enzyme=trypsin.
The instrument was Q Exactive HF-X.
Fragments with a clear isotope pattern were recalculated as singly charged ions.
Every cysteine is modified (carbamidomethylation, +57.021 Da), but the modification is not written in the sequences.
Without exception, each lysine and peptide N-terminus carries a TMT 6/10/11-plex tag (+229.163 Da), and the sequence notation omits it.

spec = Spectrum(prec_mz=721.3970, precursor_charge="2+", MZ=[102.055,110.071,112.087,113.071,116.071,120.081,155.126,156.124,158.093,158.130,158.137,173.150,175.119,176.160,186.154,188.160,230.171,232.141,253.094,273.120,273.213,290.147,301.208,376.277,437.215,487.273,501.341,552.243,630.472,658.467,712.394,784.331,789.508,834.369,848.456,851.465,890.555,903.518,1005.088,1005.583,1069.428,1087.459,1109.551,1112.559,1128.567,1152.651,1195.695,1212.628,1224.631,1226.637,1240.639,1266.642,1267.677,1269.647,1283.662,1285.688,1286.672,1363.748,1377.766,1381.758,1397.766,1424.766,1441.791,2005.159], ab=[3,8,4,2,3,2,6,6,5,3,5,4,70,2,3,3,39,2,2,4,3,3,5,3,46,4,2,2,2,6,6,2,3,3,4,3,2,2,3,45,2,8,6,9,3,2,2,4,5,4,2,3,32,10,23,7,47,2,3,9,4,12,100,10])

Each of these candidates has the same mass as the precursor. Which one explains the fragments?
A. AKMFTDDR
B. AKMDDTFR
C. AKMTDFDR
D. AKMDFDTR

Best fit: C

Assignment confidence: firm, 99%
Ions assigned: imm. R-NH3 = 112.09, imm. F = 120.08, y1-NH3 = 158.09, y1 = 175.12, tag ion = 230.17, y2-NH3 = 273.12, a1 = 273.21, y2 = 290.15, b1 = 301.21, y3 = 437.22, y4 = 552.24, a2 = 630.47, b2 = 658.47, precursor-H2O^2 = 712.39, y6 = 784.33, b3 = 789.51, b4 = 890.56, b5 = 1005.58, b6 = 1152.65, b7 = 1267.68, precursor = 1441.79